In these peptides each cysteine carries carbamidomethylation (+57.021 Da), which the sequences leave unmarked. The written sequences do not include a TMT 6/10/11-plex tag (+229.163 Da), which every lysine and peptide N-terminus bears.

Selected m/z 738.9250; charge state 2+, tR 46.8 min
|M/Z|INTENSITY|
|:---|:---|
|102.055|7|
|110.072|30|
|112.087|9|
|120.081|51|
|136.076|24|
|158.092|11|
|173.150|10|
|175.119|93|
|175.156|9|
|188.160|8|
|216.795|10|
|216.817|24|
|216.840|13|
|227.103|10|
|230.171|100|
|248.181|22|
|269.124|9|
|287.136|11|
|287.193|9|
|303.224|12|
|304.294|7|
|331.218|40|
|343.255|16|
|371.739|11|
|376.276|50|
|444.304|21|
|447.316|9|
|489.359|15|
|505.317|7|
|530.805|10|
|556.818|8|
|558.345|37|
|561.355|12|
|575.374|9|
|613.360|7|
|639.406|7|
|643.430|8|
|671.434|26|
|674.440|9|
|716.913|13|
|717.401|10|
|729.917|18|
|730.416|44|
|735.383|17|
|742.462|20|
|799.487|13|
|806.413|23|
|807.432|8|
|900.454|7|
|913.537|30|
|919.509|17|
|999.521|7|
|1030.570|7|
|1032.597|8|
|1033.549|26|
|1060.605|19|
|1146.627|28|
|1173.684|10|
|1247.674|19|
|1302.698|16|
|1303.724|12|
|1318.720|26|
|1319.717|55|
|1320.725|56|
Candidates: {"TLNLAGNFLER": "confident"}
PTMs: only the fixed ones
Precursor error: +3.7 ppm
Matched intensity: 53%
Bond coverage: 10 of 10
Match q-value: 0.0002
Taxon: Rattus norvegicus
Stretches of unproven order: none
Annotation:
mz,ion
230.171,tag ion
175.119,y1
120.081,imm F
730.416,parent-NH3++
331.218,b1
558.345,b3
913.537,b7
1146.627,y10
671.434,b4
1033.549,y9
806.413,y7
444.304,b2
742.462,b5
1060.605,b8
729.917,parent-H2O++
735.383,y6
919.509,y8
799.487,b6
303.224,a1
158.092,y1-NH3
287.136,y2-NH3
1173.684,b9
112.087,imm R-NH3
102.055,imm E

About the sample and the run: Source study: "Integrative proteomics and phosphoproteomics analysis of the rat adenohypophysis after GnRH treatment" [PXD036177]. Sample origin: Rattus norvegicus. Conditions of this sample: material: adenohypophysis; multiplexed conditions: negative control and GnRH (gonadorelin) treated. Digestion of the proteins employed trypsin. Fragment spectra were generated by HCD and measured on Q Exactive HF.